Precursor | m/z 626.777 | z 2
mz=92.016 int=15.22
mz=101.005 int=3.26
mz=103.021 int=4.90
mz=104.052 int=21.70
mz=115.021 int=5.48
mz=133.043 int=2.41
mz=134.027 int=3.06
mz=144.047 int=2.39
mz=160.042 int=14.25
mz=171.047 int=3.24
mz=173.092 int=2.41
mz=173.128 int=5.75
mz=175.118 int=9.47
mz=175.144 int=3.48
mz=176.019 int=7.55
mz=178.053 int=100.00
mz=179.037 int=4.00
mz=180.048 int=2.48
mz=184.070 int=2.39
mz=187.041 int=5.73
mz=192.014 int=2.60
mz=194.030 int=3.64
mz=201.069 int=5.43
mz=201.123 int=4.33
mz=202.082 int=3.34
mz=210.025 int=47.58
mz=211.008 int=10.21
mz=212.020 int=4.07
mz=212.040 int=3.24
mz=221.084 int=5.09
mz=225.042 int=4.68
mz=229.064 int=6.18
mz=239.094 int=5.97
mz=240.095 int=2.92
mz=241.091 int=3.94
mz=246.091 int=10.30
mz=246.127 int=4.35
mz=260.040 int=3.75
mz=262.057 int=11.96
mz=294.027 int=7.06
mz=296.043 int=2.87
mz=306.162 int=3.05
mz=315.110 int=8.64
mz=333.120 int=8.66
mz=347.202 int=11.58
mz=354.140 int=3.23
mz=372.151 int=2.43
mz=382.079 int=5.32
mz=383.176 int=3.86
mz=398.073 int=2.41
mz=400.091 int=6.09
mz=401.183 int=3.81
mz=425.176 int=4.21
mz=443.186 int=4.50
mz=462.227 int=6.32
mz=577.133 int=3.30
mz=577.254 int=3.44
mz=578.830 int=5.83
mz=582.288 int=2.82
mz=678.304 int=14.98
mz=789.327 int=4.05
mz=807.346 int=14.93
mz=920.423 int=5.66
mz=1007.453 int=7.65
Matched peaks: 175.118 is y(1); 347.202 is y(3); 462.227 is y(4); 577.254 is y(5); 678.304 is y(6); 807.346 is y(7); 920.423 is y(8); 1007.453 is y(9); 246.091 is b(2); 333.120 is b(3); 789.327 is y(7)-H2O; 229.064 is b(2)-NH3; 315.110 is b(3)-H2O; 104.052 is immonium M
Call: MNSLQ(deam)TDDTAR (confidence 99%)
Modifications: deamidation on Q5
Theoretical neutral mass: 1251.5401 Da
Bonds covered: 8 of 10
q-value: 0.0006
Stretches of unproven order: M1-N2, T9-A10

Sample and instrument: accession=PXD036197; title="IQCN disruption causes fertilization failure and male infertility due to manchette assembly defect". Species of origin: Mus musculus. Sample conditions: strain: C57BL/6J; material: testis; time: 8 weeks of age; extract: calmodulin immunoprecipitation eluate. The proteins underwent trypsin digestion. Measured on Q Exactive HF. Note that fragments of known charge are reported as if singly charged.